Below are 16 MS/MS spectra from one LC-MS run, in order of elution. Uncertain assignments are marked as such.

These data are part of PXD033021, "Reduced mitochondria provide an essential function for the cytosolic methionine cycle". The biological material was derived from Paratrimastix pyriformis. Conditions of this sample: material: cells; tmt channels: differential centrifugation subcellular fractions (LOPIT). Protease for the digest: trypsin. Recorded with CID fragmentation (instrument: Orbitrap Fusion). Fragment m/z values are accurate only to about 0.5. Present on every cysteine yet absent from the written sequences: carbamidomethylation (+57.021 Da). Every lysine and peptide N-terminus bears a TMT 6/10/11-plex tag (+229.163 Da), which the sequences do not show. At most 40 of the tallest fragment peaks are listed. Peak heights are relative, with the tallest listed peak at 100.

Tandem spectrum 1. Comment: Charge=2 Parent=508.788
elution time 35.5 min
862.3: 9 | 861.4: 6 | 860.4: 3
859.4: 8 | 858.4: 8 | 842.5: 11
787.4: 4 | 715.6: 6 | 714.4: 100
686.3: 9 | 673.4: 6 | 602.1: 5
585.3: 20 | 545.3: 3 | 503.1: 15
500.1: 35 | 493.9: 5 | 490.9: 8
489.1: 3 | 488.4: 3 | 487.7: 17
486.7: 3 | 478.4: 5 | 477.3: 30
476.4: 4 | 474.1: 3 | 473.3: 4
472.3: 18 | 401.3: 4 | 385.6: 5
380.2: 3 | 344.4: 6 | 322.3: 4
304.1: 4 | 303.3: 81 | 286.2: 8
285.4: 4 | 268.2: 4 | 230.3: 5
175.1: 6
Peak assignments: 175.1 [y1], 286.2 [y2-NH3], 303.3 [y2], 401.3 [b2], 472.3 [b3], 473.3 [b3 isotope], 500.1 [precursor-H2O^2], 545.3 [y4], 585.3 [b4], 673.4 [y6], 686.3 [a5], 714.4 [b5], 715.6 [b5 isotope], 842.5 [b6]
Sequence: NGALEQR (prob. 85%)
Elemental formula: C39[13C]4H74N13[15N]O14; Observed mass: 1015.561 Da; Residues the ladder does not order: none

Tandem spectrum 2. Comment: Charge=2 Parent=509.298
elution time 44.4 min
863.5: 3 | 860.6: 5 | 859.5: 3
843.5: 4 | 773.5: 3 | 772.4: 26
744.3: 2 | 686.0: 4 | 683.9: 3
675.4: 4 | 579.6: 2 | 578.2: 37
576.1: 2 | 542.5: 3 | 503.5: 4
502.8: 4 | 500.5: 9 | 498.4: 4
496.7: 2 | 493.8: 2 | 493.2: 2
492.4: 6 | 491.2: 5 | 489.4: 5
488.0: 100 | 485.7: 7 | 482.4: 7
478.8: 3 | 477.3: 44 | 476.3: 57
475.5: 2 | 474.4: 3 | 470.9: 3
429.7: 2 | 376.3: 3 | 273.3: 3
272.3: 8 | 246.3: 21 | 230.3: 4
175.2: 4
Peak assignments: 175.2 [y1], 246.3 [y2], 476.3 [y4], 500.5 [precursor-H2O^2], 542.5 [b3], 675.4 [y6], 772.4 [b5], 773.5 [b5 isotope], 843.5 [b6]
Sequence: LQATEAR (prob. 55%)
Observed mass: 1016.581 Da

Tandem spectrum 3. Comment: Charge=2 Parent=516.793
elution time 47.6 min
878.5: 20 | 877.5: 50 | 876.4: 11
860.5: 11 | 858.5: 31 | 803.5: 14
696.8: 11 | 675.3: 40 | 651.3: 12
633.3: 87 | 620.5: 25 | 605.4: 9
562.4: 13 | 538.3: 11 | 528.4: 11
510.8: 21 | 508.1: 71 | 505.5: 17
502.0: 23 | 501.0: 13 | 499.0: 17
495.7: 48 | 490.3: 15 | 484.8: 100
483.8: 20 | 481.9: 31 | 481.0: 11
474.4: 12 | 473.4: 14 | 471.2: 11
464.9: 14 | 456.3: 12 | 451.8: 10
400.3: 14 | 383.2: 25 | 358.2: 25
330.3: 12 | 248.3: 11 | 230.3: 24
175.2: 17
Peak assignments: 175.2 [y1], 330.3 [a1], 358.2 [b1], 383.2 [y3-NH3], 400.3 [y3], 471.2 [y4], 508.1 [precursor-H2O^2], 528.4 [y5], 562.4 [b3], 605.4 [a4], 633.3 [b4], 675.3 [y6], 858.5 [b6]
Sequence: QFGAPQR (prob. 80%)
Observed mass: 1031.571 Da

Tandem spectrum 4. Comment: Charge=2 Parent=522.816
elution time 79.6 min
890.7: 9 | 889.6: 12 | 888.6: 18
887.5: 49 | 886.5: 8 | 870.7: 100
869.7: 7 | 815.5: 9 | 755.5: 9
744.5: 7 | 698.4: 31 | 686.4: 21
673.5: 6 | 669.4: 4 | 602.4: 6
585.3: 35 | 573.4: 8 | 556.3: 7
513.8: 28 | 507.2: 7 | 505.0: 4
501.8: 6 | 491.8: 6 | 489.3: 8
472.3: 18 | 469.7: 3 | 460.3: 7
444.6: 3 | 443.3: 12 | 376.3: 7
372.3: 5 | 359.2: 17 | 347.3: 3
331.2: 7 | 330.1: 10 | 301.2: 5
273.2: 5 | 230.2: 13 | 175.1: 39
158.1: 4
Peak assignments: 158.1 [y1-NH3], 175.1 [y1], 359.2 [y3 or b1], 472.3 [b2 or y4], 513.8 [precursor-H2O^2], 573.4 [b3 or y5], 686.4 [y6 or b4], 755.5 [b5-H2O], 870.7 [b6]
Sequence: ELTLSPR (prob. 30%) / ELLTSPR (prob. 15%)
Observed mass: 1043.617 Da

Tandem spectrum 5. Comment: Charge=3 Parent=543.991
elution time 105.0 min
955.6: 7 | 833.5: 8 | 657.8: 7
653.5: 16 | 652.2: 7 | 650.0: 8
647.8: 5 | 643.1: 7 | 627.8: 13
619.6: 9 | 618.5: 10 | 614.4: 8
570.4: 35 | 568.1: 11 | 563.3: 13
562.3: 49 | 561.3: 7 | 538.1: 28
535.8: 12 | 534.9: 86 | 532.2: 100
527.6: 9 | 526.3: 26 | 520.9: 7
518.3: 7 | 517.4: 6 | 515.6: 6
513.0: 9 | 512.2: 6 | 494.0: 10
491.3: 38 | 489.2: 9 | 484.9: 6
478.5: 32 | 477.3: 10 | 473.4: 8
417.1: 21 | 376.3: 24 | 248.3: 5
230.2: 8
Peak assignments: 376.3 [y1], 473.4 [y2-H2O], 478.5 [b7^2], 491.3 [y2], 534.9 [b8^2], 538.1 [precursor-H2O^3], 561.3 [b9-H2O^2], 562.3 [y3], 563.3 [y3 isotope], 570.4 [b9^2], 627.8 [b10^2], 955.6 [b7]
Sequence: IAQLENGLADK (prob. 90%)
Elemental formula: C66[13C]8H126N16[15N]2O22; Observed mass: 1628.951 Da; Residues the ladder does not order: I1-G7

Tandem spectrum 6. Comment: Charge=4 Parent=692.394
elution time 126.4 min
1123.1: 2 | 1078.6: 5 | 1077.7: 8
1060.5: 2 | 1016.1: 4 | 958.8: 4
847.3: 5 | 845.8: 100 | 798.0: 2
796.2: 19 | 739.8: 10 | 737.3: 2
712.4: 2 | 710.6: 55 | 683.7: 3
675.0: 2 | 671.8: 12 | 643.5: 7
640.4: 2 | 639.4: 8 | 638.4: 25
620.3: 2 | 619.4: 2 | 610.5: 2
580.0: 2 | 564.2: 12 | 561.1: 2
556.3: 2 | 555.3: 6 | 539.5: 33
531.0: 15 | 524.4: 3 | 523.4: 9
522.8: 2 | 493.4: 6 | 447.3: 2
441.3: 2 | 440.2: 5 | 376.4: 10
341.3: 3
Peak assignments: 376.4 [y1], 523.4 [y2], 524.4 [y2 isotope], 539.5 [y7^2], 638.4 [y3], 639.4 [y3 isotope], 675.0 [b7^2], 739.8 [b8^2], 796.2 [b9^2], 845.8 [b10^2], 958.8 [b12^2], 1077.7 [y7], 1078.6 [y7 isotope], 1123.1 [b15^2]
Sequence: LLNYKEEELVPENVDFK (prob. 98%)
Elemental formula: C119[13C]12H207N24[15N]3O37; Observed mass: 2765.547 Da; Residues the ladder does not order: L1-E7, P11-E12, N13-V14

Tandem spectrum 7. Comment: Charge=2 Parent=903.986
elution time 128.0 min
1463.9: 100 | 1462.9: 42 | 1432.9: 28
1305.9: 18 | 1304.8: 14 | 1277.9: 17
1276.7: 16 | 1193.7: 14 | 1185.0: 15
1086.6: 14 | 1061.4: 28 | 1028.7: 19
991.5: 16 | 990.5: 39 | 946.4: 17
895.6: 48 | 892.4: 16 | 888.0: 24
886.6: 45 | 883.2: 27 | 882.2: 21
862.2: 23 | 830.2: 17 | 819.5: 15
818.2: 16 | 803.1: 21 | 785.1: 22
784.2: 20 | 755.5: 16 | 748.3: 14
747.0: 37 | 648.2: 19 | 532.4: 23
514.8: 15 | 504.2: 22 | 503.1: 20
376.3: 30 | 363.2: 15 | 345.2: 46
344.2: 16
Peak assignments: 345.2 [b1], 503.1 [y5 or y9^2], 648.2 [y12^2], 892.4 [y8], 1028.7 [b8], 1193.7 [y11], 1276.7 [y12-H2O or a10], 1304.8 [b10], 1432.9 [b12], 1462.9 [y14]
Sequence: DPATGMILFEGATVR (prob. 75%)
Observed mass: 1805.957 Da

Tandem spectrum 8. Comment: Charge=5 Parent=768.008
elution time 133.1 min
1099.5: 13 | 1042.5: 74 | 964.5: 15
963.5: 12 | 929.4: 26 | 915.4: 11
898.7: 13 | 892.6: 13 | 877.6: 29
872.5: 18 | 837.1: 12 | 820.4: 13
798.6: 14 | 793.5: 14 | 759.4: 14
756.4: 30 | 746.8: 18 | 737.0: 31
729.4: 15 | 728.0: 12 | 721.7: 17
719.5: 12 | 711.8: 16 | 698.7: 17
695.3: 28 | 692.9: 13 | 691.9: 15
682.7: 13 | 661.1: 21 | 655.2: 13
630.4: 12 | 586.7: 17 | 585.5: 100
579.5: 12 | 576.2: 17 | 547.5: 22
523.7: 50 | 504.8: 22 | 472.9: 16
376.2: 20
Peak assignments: 472.9 [b4^2], 579.5 [y10^2], 630.4 [y5], 691.9 [b8^2], 695.3 [y18^3], 698.7 [b15^3], 756.4 [b9^2], 793.5 [y6], 820.4 [b11^2], 872.5 [y15^2], 877.6 [b12^2], 892.6 [y7], 929.4 [y16^2], 963.5 [y8], 1099.5 [y19^2]
Sequence: ELKDTVTHEGANPELWDDVAGHAVYTLLQR (prob. 99%)
Elemental formula: C165[13C]8H269N43[15N]2O53; Observed mass: 3835.004 Da; Residues the ladder does not order: E1-D4, T5-H8, G10-A11, P13-E14, W16-A20, G21-H22, T26-R30

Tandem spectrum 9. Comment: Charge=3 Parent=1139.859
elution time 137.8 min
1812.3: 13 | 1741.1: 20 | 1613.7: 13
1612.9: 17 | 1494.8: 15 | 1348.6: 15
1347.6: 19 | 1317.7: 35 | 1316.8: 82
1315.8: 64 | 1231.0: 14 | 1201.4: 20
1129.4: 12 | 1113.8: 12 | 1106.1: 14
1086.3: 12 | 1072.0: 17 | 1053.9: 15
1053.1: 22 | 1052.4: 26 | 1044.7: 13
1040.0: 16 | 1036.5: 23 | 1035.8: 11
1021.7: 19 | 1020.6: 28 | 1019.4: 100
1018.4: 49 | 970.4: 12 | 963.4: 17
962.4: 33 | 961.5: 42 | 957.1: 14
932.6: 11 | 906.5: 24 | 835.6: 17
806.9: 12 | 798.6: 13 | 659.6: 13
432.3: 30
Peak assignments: 432.3 [y4], 961.5 [y9], 1018.4 [y10], 1036.5 [b18^2], 1052.4 [y21^2], 1072.0 [b19^2], 1129.4 [b8 or y11-H2O], 1315.8 [b10], 1316.8 [y26^2], 1347.6 [y13], 1348.6 [y13 isotope]
Sequence: VLLDDDNDDAPQAGAAMEAEEGPADFVAEGR (prob. 60%)
Observed mass: 3416.555 Da

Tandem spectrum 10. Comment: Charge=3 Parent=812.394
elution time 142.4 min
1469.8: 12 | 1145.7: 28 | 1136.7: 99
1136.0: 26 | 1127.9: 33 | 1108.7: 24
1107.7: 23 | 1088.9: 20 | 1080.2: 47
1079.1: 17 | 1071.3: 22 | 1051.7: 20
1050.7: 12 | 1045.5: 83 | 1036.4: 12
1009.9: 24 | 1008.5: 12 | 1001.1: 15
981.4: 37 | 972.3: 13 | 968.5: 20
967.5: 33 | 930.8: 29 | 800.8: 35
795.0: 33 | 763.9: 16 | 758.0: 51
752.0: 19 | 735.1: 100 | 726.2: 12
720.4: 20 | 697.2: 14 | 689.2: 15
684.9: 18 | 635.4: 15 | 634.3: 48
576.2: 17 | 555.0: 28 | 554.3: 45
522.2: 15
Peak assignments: no ion series assigned
Sequence: none found
Observed mass: 2434.160 Da

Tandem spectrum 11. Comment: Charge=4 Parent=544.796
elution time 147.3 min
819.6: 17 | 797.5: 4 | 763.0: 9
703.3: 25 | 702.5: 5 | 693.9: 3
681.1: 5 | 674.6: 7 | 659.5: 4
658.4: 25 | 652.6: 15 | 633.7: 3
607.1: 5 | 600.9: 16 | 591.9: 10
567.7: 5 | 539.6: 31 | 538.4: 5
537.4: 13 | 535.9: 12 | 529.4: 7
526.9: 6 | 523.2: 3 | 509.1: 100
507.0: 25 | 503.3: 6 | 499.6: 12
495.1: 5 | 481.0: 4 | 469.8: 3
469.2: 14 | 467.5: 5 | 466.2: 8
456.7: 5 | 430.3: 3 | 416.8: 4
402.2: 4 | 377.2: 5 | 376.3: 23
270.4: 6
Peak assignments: no ion series assigned
Sequence: no confident match
Observed mass: 2175.155 Da

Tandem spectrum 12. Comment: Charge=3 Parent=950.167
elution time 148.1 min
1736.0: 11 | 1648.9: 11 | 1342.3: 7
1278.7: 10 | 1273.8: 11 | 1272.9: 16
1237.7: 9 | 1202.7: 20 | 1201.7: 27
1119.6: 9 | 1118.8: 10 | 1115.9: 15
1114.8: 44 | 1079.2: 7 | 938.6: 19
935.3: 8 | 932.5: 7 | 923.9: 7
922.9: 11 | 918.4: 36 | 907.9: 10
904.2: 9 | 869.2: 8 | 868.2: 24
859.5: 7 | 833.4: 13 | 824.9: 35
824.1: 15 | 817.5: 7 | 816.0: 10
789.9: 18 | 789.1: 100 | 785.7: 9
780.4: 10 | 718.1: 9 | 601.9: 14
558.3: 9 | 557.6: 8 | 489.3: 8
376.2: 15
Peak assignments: 376.2 [y1], 489.3 [y2], 789.1 [b12^2], 833.4 [y5], 868.2 [b14^2], 1114.8 [y8], 1115.9 [y8 isotope], 1118.8 [b8], 1201.7 [y9], 1202.7 [y9 isotope], 1272.9 [y10], 1273.8 [y10 isotope], 1278.7 [b9]
Sequence: TMLSLDEVCANLASPALDNDIK (prob. 90%)
Elemental formula: C116[13C]8H208N28[15N]2O41S2; Observed mass: 2847.479 Da; Residues the ladder does not order: T1-V8, A10-L12, P15-L17, D18-D20

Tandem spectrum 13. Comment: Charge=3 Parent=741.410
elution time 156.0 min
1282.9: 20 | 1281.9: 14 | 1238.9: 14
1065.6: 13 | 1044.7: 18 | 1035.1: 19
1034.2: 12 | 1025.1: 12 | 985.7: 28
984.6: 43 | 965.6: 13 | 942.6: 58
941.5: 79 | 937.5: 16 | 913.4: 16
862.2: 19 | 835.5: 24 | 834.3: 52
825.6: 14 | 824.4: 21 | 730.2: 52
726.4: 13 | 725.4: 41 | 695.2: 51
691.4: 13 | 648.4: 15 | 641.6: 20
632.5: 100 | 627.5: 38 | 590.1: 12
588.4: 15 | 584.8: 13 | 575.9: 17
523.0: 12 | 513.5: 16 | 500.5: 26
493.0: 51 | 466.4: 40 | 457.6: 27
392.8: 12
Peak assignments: 575.9 [b10-H2O^2], 584.8 [b10^2], 632.5 [b11-H2O^2], 641.6 [b11^2], 913.4 [b7], 941.5 [y9], 942.6 [y9 isotope], 984.6 [b8], 985.7 [b8 isotope], 1238.9 [y12], 1281.9 [b11]
Sequence: DLVVGAEAPSLPPTLGSIQE (prob. 60%)
Observed mass: 2221.208 Da

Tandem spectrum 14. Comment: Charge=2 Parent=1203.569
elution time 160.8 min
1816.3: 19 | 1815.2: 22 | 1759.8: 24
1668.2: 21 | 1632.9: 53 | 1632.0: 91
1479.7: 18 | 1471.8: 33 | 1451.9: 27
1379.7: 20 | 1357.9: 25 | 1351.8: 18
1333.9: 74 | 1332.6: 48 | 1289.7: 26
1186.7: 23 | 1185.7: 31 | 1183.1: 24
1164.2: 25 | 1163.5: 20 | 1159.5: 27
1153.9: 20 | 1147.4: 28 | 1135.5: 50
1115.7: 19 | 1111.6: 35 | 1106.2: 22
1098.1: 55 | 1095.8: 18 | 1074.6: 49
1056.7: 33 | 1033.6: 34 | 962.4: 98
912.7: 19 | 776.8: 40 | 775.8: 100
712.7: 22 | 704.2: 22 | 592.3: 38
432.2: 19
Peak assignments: 432.2 [b2], 592.3 [b3], 775.8 [y7], 776.8 [y7 isotope], 1074.6 [y10], 1332.6 [b9], 1632.0 [b12], 1632.9 [b12 isotope], 1759.8 [b14], 1815.2 [y16], 1816.3 [y16 isotope]
Sequence: AMCFGCTCDALDGALVFLR (prob. 85%)
Elemental formula: C100[13C]4H165N26[15N]O30S4; Observed mass: 2405.123 Da; Residues the ladder does not order: A1-M2, F4-D9, A10-D12, G13-A14, L15-R19

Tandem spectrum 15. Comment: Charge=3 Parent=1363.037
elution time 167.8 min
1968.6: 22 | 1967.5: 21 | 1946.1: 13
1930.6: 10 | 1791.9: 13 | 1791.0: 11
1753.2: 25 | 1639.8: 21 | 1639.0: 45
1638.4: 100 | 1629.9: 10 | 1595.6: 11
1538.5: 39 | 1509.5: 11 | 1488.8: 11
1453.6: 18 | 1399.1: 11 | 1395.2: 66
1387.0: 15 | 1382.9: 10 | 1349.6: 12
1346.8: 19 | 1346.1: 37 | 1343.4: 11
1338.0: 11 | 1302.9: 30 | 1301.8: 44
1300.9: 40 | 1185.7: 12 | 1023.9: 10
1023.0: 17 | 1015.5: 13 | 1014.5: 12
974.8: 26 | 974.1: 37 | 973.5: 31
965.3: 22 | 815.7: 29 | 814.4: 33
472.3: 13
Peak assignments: 472.3 [b2], 814.4 [b5], 973.5 [y16^2], 1014.5 [b7], 1300.9 [y11], 1946.1 [y16]
Sequence: NQLNDSLGLTLPASLLFDRPNYDALSTYVAEQYR (prob. 60%)
Observed mass: 4086.089 Da

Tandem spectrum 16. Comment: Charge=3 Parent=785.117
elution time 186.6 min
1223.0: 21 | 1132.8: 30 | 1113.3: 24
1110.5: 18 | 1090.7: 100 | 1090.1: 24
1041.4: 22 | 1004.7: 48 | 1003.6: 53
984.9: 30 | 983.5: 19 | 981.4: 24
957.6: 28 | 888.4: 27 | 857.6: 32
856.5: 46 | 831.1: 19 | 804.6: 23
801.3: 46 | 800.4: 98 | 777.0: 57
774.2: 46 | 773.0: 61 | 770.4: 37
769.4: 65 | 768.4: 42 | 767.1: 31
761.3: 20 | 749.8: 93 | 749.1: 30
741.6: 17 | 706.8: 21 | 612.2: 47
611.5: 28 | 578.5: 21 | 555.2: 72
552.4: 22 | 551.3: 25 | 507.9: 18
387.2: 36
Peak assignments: 387.2 [y3], 612.2 [b9^2], 749.8 [b11^2], 769.4 [y6], 770.4 [y6 isotope], 800.4 [b5], 801.3 [b5 isotope], 856.5 [y7], 857.6 [y7 isotope], 1003.6 [y8], 1090.1 [b17^2]
Sequence: DCPVVPLVLQFSPWVLVR (prob. 90%)
Elemental formula: C109[13C]4H178N25[15N]O26S; Observed mass: 2352.329 Da; Residues the ladder does not order: D1-V5, P6-L9, P13-V15, L16-V17